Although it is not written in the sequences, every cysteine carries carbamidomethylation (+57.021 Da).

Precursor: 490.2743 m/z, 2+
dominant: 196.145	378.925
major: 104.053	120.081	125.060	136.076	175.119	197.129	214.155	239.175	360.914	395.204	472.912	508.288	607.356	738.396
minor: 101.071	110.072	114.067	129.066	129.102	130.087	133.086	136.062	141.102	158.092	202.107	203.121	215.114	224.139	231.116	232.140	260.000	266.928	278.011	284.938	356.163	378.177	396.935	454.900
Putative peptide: QLMVLYGR (0.99)
Modified residues: none
Calculated mass: 978.5321 Da
Precursor mass error: +2.0 ppm
Intensity explained: 38%
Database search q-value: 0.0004
Peptide ends: one end was not made by the enzyme
Residues the ladder does not order: Q1-L2
Peak assignments: 175.119 -> y1 | 232.140 -> y2 | 395.204 -> y3 | 508.288 -> y4 | 607.356 -> y5 | 738.396 -> y6 | 158.092 -> y1-NH3 | 215.114 -> y2-NH3 | 378.177 -> y3-NH3 | 224.139 -> b2-H2O | 356.163 -> b3-NH3 | 101.071 -> a1 | 214.155 -> a2 | 104.053 -> imm(M) | 136.076 -> imm(Y)

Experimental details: organism=Rattus norvegicus. enzyme=trypsin.